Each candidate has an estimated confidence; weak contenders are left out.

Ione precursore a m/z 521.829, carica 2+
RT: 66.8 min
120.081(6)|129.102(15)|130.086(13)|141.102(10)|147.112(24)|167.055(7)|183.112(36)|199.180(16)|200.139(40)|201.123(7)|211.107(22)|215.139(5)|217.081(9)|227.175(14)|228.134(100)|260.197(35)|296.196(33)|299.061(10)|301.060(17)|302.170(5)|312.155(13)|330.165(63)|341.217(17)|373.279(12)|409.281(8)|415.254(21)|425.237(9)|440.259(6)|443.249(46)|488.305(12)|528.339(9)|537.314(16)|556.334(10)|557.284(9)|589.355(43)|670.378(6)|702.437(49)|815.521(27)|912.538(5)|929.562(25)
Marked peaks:
147.11,y1
260.20,y2
373.28,y3
488.31,y4
589.36,y5
702.44,y6
815.52,y7
929.56,y8
228.13,b2
341.22,b3
670.38,b6
129.10,y1-H2O
130.09,y1-NH3
912.54,y8-NH3
211.11,b2-NH3
200.14,a2
199.18,internal IL-CO
215.14,internal LT
217.08,internal TD
227.18,internal IL
312.16,internal LTD-H2O
330.17,internal LTD
443.25,internal ILTD
Leading candidate: INILTDIIK
Certainty: 99%
Mods: none | Molecular formula: C48H87N11O14 | Explained intensity: 74% | Bonds covered: 8 of 8 | Source protein: Uncharacterized protein (HMPREF9195_01359, A0AA87TGH2) | Position in protein: 257-265

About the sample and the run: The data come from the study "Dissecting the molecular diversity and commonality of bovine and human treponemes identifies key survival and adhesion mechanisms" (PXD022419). Sample details: material: cell pellet. Digestion was done with trypsin. Instrument: Q Exactive.